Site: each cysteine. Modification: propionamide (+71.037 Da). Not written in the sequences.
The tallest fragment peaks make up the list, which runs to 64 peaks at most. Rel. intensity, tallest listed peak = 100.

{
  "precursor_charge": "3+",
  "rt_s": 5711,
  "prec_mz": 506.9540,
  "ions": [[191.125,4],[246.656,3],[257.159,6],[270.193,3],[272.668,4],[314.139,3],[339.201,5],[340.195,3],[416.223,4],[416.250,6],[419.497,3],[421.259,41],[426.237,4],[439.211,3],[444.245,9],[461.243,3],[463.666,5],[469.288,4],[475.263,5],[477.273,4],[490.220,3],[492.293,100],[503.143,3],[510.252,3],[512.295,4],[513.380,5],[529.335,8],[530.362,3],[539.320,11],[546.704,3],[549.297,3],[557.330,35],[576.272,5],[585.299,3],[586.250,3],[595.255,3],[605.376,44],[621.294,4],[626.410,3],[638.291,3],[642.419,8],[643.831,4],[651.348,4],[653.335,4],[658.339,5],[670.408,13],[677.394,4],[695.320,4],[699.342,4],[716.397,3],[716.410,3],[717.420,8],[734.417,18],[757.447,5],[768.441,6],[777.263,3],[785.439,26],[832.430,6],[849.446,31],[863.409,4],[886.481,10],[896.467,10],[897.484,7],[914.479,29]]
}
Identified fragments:
* 421.259 = y3 +FVR
* 492.293 = y4 +A
* 605.376 = y5 +L
* 734.417 = y6 +E
* 849.446 = y7 +D
* 444.245 = b4
* 557.330 = b5 +L
* 670.408 = b6 +L
* 785.439 = b7 +D
* 914.479 = b8 +E
* 257.159 = y2-NH3
* 475.263 = y4-NH3
* 716.410 = y6-H2O
* 416.223 = y7-H2O++
* 339.201 = b3-H2O
* 426.237 = b4-H2O
* 539.320 = b5-H2O
* 896.467 = b8-H2O
* 416.250 = a4
* 529.335 = a5
* 642.419 = a6
* 757.447 = a7
* 886.481 = a8
* 461.243 = internal-ELAF
Putative IDs:
* KVESLLDELAFVR (confident, 99%)
Elemental formula: C69H115N17O21; Explained intensity: 73%; Bond coverage: 7 of 12; Protein match: Alpha-internexin (INA, Q16352); Protein positions: 216-228; Protein's organism: Homo sapiens; Observed mass: 1517.840 Da

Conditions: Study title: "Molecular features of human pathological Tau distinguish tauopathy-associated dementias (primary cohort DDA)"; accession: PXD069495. Species sampled: Homo sapiens. The sample: material: cerebral cortex; clinical group: chronic traumatic encephalopathy; extract: sarkosyl-insoluble fraction. Proteins were subjected to digestion with trypsin. The instrument in this experiment was timsTOF Pro.